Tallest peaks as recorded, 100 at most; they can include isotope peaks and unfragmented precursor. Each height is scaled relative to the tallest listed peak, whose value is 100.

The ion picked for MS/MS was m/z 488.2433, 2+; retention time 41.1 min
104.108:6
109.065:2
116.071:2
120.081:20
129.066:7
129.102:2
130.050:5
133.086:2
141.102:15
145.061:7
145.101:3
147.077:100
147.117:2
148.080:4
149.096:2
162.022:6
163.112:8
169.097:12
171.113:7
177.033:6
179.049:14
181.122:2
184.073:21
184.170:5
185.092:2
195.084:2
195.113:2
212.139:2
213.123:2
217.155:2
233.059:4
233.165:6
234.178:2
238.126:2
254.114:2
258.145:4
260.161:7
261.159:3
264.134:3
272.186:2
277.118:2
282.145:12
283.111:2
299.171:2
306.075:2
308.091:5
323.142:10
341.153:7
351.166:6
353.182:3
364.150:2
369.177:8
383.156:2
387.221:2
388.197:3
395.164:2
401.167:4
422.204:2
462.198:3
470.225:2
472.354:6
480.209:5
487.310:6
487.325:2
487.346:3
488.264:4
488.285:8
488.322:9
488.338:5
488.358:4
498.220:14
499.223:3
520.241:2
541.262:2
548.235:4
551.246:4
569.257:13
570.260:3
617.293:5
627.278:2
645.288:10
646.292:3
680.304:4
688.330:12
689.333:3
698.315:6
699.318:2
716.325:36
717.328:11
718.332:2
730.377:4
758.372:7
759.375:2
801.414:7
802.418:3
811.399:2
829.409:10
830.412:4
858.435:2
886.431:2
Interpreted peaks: 120.081 imm(F), 129.066 y2-H2O, 141.102 a2, 147.077 y2, 148.080 y2 13C, 169.097 b2, 171.113 IG internal, 185.092 PS internal, 195.113 PP internal, 233.165 FI-CO internal, 260.161 y3, 261.159 FI internal, 264.134 PPS-H2O internal, 277.118 EF internal, 282.145 PPS internal, 353.182 b4, 364.150 SEF internal, 369.177 PPSS internal, 401.167 PSSE internal, 422.204 b5-H2O, 498.220 PPSSE internal, 499.223 PPSSE internal 13C, 541.262 a6, 548.235 PSSEF internal, 551.246 b6-H2O, 569.257 b6, 570.260 b6 13C, 645.288 PPSSEF internal, 646.292 PPSSEF internal 13C, 688.330 a7, 689.333 a7 13C, 698.315 b7-H2O, 699.318 b7-H2O 13C, 716.325 b7, 717.328 b7 13C, 718.332 b7 13C2, 801.414 a8, 802.418 a8 13C, 811.399 b8-H2O, 829.409 b8, 830.412 b8 13C, 858.435 a9, 886.431 b9
Candidate: APPSSEFIGA (99%)
Error: +1.2 ppm | Bonds covered: 6 of 9 | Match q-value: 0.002 | Protein match: Epidermal growth factor receptor (Egfr, Q01279) | Protein positions: 1201-1210 | Measured neutral mass: 974.472 Da

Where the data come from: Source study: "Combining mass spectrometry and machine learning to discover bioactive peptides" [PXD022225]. The biological source of the sample is Mus musculus. Conditions of this sample: material: liver; strain: C57BL/KS; genotype: Lepr db/+; health: lean control; time: age 15 weeks. Measurement was carried out with no protease digestion. Fragmentation mode: HCD.